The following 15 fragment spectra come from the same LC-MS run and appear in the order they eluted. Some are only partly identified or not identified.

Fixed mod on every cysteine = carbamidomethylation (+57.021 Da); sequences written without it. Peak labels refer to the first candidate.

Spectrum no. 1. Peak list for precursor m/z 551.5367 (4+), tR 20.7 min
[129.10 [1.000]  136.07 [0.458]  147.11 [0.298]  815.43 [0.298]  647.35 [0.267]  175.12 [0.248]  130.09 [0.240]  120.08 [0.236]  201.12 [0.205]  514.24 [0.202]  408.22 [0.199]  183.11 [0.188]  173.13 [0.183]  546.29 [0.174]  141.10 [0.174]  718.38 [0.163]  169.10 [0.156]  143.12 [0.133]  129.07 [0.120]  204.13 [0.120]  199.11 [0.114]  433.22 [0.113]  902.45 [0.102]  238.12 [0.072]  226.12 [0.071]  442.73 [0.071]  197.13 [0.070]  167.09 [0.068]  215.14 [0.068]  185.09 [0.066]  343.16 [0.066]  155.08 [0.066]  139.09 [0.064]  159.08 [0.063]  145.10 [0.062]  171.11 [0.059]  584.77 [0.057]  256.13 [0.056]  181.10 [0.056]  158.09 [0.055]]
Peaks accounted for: nothing assigned
Candidate: unassigned

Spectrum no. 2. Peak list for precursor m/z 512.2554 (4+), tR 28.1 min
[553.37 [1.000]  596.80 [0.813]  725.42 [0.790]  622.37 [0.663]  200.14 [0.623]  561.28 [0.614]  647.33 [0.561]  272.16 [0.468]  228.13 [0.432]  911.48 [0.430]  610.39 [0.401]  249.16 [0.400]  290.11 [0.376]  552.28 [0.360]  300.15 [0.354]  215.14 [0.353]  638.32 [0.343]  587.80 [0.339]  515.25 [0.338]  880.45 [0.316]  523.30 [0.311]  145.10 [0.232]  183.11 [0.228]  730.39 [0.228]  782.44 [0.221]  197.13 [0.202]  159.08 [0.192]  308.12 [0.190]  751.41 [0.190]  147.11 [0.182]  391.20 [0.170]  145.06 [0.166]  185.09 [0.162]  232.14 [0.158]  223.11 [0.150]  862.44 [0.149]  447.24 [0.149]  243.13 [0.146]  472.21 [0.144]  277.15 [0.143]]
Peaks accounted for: nothing assigned
Candidate: no confident match

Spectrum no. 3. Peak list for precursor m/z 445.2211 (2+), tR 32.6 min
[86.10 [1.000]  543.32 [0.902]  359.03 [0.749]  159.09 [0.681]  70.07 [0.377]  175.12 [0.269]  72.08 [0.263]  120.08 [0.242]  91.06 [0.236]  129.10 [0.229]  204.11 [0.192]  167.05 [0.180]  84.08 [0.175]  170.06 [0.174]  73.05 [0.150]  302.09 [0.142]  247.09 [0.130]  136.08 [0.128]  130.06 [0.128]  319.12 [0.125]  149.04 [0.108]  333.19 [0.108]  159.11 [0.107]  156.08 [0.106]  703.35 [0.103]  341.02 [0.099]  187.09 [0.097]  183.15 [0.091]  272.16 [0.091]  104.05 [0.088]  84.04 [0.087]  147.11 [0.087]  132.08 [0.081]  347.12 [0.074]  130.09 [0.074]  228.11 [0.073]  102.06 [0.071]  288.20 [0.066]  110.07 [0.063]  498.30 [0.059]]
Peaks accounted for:
- imm(L/I), 86.10
- y5, 543.32
- imm(W), 159.09
- imm(P), 70.07
- y1, 175.12
- a2, 319.12
- y3, 333.19
- y6, 703.35
- y5^2, 272.16
- b2, 347.12
Candidate: WCPLGTR
Chance of being right: 50%
Other contenders: other [50%]

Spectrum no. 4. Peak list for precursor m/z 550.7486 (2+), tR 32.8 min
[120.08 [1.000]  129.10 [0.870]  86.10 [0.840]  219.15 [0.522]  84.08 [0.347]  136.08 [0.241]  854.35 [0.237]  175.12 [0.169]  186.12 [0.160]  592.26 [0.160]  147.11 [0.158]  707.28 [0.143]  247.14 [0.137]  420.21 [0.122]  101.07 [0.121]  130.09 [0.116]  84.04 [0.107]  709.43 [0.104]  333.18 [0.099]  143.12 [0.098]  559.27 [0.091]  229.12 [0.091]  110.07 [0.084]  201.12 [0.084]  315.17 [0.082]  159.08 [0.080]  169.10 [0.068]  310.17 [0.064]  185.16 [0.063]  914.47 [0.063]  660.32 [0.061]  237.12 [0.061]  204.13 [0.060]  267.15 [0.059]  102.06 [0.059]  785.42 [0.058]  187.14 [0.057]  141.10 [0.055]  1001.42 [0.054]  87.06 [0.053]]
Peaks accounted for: nothing assigned
Candidate: unidentified

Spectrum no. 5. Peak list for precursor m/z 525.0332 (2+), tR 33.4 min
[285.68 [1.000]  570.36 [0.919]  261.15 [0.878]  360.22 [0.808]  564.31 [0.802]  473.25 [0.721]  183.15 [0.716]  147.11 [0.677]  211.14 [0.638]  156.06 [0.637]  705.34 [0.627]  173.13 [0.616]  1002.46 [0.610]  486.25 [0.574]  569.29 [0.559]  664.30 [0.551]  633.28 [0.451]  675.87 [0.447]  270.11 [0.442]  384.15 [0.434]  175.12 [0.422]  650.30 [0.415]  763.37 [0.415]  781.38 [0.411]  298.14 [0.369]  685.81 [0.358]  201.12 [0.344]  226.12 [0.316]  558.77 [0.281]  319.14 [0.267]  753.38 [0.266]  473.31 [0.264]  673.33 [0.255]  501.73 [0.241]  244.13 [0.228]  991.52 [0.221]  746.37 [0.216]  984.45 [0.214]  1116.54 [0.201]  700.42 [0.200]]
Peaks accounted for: nothing assigned
Candidate: unidentified

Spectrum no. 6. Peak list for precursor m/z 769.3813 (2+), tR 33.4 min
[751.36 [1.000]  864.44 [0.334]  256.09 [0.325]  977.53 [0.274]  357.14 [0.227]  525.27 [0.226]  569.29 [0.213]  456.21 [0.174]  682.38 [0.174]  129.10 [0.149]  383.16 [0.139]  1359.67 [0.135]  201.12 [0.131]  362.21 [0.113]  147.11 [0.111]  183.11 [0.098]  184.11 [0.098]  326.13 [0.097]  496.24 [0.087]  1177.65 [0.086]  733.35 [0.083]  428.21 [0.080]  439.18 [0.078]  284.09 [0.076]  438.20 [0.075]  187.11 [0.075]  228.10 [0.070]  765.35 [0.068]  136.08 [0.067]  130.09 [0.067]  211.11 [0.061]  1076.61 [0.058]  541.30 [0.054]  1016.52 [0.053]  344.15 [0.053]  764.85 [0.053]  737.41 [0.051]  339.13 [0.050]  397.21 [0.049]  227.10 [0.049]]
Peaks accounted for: nothing assigned
Candidate: unknown

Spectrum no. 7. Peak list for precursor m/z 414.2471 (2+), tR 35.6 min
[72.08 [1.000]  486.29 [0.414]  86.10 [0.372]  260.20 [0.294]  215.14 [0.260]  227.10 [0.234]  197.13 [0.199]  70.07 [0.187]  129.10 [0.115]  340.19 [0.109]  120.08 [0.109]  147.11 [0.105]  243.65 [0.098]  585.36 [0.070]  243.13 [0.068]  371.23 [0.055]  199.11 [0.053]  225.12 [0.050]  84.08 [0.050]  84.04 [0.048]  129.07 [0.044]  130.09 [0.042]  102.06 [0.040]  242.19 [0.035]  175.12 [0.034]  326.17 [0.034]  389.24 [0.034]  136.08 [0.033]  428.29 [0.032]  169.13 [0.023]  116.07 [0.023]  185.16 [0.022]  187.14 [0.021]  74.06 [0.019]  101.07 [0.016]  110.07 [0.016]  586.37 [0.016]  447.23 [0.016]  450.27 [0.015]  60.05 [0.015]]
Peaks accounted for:
- imm(V), 72.08
- y4, 486.29
- imm(L/I), 86.10
- y2, 260.20
- a2, 215.14
- internal-PE, 227.10
- internal-VP, 197.13
- imm(P), 70.07
- y1-H2O, 129.10
- internal-PEL, 340.19
- y1, 147.11
- y4^2, 243.65
- y5, 585.36
- b2, 243.13
- y3-H2O, 371.23
- internal-PE-CO, 199.11
- b2-H2O, 225.12
- imm(K-NH3), 84.08
- imm(E-H2O), 84.04
- y1-NH3, 130.09
- a1, 102.06
- y2-H2O, 242.19
- internal-VPE, 326.17
- y3, 389.24
- internal-VP-CO, 169.13
Candidate: EIVPELK
Chance of being right: 90%
Backbone bonds with an ion: 5 of 6; Protein match: Phosphoglycerate mutase (PGAM_6, B7FU06)

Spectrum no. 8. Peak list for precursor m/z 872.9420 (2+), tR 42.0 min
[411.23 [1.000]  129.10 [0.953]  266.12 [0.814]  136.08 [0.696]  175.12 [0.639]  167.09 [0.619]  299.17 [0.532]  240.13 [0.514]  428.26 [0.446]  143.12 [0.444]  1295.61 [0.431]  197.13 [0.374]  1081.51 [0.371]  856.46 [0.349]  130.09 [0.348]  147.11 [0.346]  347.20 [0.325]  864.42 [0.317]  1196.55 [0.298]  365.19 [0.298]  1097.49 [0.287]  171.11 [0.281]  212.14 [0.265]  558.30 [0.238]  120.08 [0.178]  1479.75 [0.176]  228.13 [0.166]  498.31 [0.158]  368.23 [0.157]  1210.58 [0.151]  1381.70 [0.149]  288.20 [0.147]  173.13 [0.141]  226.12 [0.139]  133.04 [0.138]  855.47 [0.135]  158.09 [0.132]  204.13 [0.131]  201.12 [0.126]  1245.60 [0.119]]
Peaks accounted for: nothing assigned
Candidate: unidentified

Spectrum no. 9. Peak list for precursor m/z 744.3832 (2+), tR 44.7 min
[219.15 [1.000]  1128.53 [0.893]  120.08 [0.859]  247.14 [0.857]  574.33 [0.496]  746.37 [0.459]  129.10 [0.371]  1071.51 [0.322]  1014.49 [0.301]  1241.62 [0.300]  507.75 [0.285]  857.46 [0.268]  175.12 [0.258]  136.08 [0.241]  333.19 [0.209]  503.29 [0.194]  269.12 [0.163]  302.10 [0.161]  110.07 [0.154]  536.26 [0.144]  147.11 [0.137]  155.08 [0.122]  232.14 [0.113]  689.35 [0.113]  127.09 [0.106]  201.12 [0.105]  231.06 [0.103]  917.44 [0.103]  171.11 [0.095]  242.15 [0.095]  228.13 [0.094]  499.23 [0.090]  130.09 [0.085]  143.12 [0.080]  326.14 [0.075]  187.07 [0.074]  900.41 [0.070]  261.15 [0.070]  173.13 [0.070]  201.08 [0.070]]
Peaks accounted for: nothing assigned
Candidate: not identified

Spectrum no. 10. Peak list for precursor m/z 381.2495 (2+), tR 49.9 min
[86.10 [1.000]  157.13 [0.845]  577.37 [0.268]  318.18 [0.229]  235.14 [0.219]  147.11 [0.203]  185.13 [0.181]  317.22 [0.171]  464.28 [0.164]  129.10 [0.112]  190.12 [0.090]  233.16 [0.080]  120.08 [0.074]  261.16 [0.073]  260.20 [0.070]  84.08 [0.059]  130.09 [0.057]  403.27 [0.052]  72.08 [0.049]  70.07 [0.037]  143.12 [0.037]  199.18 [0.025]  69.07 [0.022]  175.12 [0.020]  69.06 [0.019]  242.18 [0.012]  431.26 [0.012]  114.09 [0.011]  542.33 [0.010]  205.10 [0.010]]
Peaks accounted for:
- imm(L/I), 86.10
- a2, 157.13
- y5, 577.37
- internal-LFG, 318.18
- y1, 147.11
- b2, 185.13
- y3, 317.22
- y4, 464.28
- y1-H2O, 129.10
- internal-LF-CO, 233.16
- imm(F), 120.08
- internal-LF, 261.16
- y2, 260.20
- imm(K-NH3), 84.08
- y1-NH3, 130.09
- y2-H2O, 242.18
- internal-ILFG, 431.26
- internal-FG, 205.10
Candidate: AILFGLK
Chance of being right: 90%
Backbone bonds with an ion: 5 of 6; Protein match: NADH:ubiquinone oxidoreductase intermediate-associated protein 30 domain-containing protein (PHATRDRAFT_44936, B7FW60)

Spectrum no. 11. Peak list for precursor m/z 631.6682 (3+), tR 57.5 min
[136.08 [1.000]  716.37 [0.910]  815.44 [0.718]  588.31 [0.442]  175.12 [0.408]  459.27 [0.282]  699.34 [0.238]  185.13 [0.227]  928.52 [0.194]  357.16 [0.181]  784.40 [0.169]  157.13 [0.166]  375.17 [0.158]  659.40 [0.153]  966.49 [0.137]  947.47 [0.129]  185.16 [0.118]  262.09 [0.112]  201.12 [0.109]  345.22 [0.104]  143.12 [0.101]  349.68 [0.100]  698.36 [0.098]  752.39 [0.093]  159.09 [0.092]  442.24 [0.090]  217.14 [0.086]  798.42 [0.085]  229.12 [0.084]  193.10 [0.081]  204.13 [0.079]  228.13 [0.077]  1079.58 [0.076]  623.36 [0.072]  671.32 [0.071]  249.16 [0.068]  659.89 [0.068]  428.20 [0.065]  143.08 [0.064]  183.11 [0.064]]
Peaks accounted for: nothing assigned
Candidate: no peptide assigned

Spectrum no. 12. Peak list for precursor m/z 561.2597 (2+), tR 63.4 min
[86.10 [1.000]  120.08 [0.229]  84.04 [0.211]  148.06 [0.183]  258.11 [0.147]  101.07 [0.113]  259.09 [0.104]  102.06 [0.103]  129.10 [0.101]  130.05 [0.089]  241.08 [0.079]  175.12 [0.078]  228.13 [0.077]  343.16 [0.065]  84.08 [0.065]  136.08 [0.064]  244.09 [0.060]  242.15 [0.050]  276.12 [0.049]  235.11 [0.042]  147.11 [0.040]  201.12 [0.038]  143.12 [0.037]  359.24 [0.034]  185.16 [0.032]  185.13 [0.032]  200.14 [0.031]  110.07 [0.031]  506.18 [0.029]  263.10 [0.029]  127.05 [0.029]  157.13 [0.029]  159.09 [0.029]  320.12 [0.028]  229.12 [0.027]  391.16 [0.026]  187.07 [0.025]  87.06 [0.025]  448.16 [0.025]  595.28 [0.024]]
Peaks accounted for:
- imm(L/I), 86.10
- imm(F), 120.08
- imm(E-H2O), 84.04
- y1, 148.06
- y2-H2O, 258.11
- imm(Q), 101.07
- y2-NH3, 259.09
- imm(E), 102.06
- y1-H2O, 130.05
- b3, 228.13
- b4, 343.16
- internal-GDA, 244.09
- internal-LQ, 242.15
- y2, 276.12
- internal-DF-CO, 235.11
- internal-ID-CO, 201.12
- internal-AL, 185.13
- a3, 200.14
- internal-DF, 263.10
- internal-AL-CO, 157.13
- internal-DFG, 320.12
- internal-ID, 229.12
- internal-DA, 187.07
- a2, 87.06
Candidate: GGIDFGDALQE
Chance of being right: 65%
Other contenders: other [35%]

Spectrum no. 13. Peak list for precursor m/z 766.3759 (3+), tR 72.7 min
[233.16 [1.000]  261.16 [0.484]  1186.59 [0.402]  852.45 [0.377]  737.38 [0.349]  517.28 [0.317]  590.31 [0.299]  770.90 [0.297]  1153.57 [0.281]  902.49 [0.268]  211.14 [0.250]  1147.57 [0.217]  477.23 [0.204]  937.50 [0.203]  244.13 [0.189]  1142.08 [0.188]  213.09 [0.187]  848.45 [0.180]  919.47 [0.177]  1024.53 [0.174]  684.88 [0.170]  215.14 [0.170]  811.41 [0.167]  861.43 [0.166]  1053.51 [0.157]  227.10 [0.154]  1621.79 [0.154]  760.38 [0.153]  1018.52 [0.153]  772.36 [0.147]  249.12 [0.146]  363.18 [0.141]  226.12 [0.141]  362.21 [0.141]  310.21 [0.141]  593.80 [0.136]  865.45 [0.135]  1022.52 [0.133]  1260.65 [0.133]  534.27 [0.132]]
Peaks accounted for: nothing assigned
Candidate: no reliable match

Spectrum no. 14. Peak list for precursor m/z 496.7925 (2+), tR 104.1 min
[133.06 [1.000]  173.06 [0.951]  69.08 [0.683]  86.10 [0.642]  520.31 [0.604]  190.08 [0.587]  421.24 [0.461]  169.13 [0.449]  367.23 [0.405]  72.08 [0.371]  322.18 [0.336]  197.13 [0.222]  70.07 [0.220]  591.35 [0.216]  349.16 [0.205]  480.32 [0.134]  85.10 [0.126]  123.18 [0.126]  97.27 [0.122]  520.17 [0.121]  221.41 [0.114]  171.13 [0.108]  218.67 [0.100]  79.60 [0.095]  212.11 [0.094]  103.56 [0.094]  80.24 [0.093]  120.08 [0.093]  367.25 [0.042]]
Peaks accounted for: nothing assigned
Candidate: unidentified

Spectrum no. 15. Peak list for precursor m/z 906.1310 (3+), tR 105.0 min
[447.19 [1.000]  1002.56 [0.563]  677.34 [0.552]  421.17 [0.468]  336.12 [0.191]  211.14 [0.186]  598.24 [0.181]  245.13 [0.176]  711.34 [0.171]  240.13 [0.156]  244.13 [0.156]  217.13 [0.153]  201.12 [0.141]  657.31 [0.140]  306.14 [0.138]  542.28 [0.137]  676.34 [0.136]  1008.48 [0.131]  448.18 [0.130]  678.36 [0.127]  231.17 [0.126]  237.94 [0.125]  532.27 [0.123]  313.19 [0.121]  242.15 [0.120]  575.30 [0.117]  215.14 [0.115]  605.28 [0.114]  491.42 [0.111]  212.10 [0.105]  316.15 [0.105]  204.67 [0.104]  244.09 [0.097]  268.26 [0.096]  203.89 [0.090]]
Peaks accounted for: nothing assigned
Candidate: unidentified

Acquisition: The sample analysed here came from Phaeodactylum tricornutum. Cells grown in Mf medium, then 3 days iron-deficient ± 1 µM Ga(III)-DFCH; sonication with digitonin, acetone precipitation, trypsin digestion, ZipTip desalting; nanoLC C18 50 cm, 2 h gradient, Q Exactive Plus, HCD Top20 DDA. Sample details: material: cells. The peptides result from digestion with trypsin. Analysis was carried out on Q Exactive Plus.